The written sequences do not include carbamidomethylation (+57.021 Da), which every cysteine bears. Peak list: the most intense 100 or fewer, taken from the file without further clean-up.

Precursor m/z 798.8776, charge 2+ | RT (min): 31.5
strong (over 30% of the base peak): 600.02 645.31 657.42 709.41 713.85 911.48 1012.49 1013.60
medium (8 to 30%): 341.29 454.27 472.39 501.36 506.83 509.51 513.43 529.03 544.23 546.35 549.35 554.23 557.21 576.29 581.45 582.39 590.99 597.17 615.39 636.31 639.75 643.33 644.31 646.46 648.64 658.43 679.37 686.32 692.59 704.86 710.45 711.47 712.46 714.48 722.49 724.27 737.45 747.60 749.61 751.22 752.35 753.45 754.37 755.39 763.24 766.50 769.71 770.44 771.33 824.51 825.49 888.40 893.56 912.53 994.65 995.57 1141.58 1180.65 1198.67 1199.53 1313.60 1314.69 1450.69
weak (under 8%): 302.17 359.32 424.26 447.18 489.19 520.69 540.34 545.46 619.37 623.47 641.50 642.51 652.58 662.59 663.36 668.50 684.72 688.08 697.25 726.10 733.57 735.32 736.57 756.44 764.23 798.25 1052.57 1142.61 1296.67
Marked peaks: 506.83: y8++, 546.35: y4, 600.02: y10++, 657.42: y11++, 668.50: b7-H2O, 686.32: b7, 709.41: y5, 710.45: y5 isotope, 713.85: y12++, 770.44: y13++, 824.51: y6, 825.49: y6 isotope, 888.40: b9, 911.48: y7, 912.53: y7 isotope, 1012.49: y8, 1013.60: y8 isotope, 1141.58: y9, 1142.61: y9 isotope, 1198.67: y10, 1199.53: y10 isotope, 1296.67: y11-NH3, 1313.60: y11, 1314.69: y11 isotope, 1450.69: b13
First choice: GLIDGETSDYNREK, probability 99%
PTMs: none
Formula: C66H105N19O27
Monoisotopic mass: 1595.7427 Da
Matched intensity: 45%
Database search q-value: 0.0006
Observed mass: 1595.741 Da
Stretches of unproven order: N11-E13

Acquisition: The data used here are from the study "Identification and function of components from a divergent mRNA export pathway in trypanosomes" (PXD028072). Derived from Trypanosoma cruzi Dm28c. Experimental condition: strain: Dm28c; genotype: wild type. Peptides were produced with trypsin as the protease. Measured on LTQ Orbitrap XL ETD. Low-resolution MS/MS; allow 0.5 m/z on fragment masses.